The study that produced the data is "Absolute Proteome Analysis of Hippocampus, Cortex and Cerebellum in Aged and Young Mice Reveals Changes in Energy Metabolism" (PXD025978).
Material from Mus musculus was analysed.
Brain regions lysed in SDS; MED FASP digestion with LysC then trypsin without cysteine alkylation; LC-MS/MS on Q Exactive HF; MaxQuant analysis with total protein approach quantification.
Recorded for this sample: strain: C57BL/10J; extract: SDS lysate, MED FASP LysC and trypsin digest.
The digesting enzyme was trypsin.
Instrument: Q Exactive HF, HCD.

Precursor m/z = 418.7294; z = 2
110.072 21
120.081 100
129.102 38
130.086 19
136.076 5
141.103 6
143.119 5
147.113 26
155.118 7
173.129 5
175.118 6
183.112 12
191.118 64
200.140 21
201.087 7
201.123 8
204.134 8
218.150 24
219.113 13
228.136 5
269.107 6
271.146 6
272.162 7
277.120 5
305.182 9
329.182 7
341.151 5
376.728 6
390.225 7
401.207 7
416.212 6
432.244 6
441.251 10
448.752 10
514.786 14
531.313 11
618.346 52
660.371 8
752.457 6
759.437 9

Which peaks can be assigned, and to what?
y1 +K 147.113, y2 +A 218.150, y5 +LAE 531.313, y6 +S 618.346, b2 +AF 219.113, y1-H2O 129.102, y1-NH3 130.086, y2-H2O 200.140, y2-NH3 201.123, y3-H2O 329.182, y4-NH3 401.207, a2 191.118, AE internal 201.087, SLA internal 272.162, immonium F 120.081

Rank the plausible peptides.
1) AFSLAEAK | confident, 98%

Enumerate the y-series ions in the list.
y1, y2, y5 and y6.

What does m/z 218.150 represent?
The signal at m/z 218.150 corresponds to y2, namely the last 2 residues (AK), charge 1+.

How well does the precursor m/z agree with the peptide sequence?
Error in ppm: +0.3 (calculated m/z 418.7293).

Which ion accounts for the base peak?
m/z 120.081 is labelled immonium F, which refers to the immonium ion of phenylalanine.